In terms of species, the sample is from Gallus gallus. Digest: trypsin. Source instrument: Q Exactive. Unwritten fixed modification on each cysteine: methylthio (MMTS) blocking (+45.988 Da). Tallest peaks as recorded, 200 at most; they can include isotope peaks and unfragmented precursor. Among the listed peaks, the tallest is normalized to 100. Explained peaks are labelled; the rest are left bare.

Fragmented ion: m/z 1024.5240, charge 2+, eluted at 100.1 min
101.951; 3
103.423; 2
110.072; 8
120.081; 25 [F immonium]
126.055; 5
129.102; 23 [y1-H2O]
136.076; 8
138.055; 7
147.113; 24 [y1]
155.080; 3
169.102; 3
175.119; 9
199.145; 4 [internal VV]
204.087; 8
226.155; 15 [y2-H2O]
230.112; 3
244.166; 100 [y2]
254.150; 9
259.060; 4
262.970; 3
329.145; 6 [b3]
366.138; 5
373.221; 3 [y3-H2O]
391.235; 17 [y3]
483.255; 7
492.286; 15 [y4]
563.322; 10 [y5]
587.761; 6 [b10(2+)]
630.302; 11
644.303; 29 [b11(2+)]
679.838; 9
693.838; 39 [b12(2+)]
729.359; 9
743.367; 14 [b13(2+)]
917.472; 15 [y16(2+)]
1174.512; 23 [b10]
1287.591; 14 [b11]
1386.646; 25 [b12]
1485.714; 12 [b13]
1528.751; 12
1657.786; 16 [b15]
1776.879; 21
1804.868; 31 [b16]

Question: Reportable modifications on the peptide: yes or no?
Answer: No reportable modification.

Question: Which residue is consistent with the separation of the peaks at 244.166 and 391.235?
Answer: Gap 147.069: phenylalanine (F), residue mass 147.068.

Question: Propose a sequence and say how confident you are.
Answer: VDNFQSRPDDIVVATFPK
Confidence: 0.99

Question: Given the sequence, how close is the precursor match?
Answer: The computed m/z is 1024.5260; the error is therefore -2.0 ppm.